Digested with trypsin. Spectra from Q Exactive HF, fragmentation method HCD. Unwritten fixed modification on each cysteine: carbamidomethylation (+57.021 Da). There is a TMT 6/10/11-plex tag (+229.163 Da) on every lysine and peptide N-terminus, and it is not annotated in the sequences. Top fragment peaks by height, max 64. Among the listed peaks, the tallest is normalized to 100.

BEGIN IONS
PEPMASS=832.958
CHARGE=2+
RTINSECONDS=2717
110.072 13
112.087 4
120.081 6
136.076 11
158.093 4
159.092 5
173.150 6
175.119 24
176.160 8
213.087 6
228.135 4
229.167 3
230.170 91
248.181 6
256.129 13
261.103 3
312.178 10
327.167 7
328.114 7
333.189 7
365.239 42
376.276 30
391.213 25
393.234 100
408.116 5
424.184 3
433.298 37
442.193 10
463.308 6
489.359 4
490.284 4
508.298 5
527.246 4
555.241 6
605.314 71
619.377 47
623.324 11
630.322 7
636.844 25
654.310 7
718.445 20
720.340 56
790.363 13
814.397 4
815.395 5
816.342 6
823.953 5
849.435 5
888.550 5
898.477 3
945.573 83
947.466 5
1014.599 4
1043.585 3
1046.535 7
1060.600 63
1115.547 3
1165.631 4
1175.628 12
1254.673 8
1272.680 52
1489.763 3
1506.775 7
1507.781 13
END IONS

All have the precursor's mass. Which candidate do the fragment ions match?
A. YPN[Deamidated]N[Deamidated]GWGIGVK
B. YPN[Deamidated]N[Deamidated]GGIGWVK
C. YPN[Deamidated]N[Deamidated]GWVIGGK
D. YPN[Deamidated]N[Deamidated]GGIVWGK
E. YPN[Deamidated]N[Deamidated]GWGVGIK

The peptide is YPN[Deamidated]N[Deamidated]GGIVWGK (D). Matches among the b and y ions: 11 for A, 13 for B, 12 for C, 16 for D and 12 for E.

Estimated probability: 99%
Assignments:
- immonium Y, 136.08
- immonium W, 159.09
- internal PN[Deamidated], 213.09
- internal GGI, 228.14
- tag ion, 230.17
- internal PN[Deamidated]N[Deamidated], 328.11
- a1, 365.24
- y1, 376.28
- b1, 393.23
- y2, 433.30
- b2, 490.28
- internal PN[Deamidated]N[Deamidated]GGI, 555.24
- b3, 605.31
- y3, 619.38
- y10 2+, 636.84
- y4, 718.45
- b4, 720.34
- parent-H2O 2+, 823.95
- y6, 888.55
- y7, 945.57
- b7, 947.47
- b8, 1046.54
- y8, 1060.60
- y9, 1175.63
- y10, 1272.68